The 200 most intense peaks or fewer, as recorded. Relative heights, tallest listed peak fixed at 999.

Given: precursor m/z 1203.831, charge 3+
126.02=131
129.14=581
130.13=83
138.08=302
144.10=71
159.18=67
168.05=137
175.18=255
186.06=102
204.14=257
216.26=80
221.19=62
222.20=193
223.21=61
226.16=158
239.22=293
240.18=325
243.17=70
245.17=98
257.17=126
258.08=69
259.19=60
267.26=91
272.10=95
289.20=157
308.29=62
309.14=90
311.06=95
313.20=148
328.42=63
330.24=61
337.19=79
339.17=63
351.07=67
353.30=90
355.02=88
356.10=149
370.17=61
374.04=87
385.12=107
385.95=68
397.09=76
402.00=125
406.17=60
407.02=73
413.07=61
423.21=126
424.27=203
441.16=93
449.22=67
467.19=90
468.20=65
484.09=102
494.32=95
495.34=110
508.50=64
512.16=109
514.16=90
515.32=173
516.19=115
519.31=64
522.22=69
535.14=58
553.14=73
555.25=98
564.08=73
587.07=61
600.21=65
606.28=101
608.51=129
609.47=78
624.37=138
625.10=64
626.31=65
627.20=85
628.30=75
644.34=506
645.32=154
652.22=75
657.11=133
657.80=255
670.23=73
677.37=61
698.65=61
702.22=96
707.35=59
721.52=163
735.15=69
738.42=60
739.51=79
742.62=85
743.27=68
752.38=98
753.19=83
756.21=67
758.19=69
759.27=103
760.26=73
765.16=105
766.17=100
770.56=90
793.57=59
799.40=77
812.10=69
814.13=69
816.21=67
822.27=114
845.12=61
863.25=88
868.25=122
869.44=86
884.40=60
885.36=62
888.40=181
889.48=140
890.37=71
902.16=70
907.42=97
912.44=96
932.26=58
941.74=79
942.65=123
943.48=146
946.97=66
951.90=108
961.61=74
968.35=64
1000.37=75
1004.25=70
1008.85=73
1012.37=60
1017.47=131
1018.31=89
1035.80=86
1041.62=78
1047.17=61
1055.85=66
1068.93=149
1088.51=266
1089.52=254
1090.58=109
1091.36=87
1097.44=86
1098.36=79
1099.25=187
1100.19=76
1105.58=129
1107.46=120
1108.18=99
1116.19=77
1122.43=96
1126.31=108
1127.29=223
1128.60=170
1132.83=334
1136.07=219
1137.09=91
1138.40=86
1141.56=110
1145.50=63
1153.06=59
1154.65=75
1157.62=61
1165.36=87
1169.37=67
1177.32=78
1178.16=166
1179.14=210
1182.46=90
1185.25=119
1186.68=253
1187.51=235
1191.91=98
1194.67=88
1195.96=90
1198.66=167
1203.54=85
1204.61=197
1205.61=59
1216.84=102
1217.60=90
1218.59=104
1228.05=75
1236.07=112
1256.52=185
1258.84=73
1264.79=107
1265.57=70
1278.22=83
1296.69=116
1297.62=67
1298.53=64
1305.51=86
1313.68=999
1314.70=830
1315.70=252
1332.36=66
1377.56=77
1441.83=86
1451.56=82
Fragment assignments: no ion series assigned
Suggested sequence: not identified
Measured neutral mass: 3608.471 Da

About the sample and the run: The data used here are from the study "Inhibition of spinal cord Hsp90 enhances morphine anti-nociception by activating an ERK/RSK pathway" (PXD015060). Sample: Mus musculus. Conditions of this sample: material: spinal cord lysate; extract: SDS-PAGE gel slice, in-gel trypsin digest. Measured on Orbitrap Fusion Lumos. Fragment tolerance: 0.5 m/z.